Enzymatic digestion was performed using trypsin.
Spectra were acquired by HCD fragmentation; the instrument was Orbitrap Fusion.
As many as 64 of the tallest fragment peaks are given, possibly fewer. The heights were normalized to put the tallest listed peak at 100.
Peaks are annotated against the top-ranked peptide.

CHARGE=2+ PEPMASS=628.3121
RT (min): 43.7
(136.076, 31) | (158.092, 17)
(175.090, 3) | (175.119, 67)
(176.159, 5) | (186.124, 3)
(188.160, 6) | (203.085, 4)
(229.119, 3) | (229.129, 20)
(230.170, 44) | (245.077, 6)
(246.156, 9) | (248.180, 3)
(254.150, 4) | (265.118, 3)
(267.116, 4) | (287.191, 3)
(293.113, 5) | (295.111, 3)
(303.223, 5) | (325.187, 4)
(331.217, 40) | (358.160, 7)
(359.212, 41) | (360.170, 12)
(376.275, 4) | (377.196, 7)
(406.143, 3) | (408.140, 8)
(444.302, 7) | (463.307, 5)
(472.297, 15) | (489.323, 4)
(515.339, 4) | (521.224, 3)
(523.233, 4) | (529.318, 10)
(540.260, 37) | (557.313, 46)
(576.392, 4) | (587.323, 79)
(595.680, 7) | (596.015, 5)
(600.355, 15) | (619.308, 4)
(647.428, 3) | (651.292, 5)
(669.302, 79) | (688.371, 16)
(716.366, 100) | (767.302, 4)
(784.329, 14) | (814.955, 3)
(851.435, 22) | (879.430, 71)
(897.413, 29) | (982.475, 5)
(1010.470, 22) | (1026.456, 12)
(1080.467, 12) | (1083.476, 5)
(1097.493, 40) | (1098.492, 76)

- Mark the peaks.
  y1 at 175.119; y2 at 246.156; y3 at 377.196; y4 at 540.260; y5 at 669.302; y6 at 784.329; y7 at 897.413; b1 at 359.212; b2 at 472.297; b3 at 587.323; b4 at 716.366; b5 at 879.430; b6 at 1010.470; y1-NH3 at 158.092; y2-NH3 at 229.129; y3-NH3 at 360.170; y4-NH3 at 523.233; y5-H2O at 651.292; y6-NH3 at 767.302; a1 at 331.217; a2 at 444.302; a4 at 688.371; a5 at 851.435; a6 at 982.475; p-H2O++ at 619.308; int. MA-CO at 175.090; int. MA at 203.085; int. ID at 229.119; int. DE at 245.077; int. EY-CO at 265.118; int. YM-CO at 267.116; int. EY at 293.113; int. YM at 295.111; int. IDE at 358.160; int. DEY at 408.140; int. IDEY at 521.224; Y immonium at 136.076; intact tag at 230.170

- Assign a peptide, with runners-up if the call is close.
  (tmt)-EIDEYMAR
Reliability: confident

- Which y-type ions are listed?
  y1, y2, y3, y4, y5, y6 and y7.

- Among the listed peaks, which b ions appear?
  b1, b2, b3, b4, b5 and b6.

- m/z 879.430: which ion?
  Ion b5 is the peak at m/z 879.430: the first 5 residues (EIDEY), charge 1+.

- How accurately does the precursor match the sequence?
  The mass error is -1.7 ppm, as the calculated m/z is 628.3131.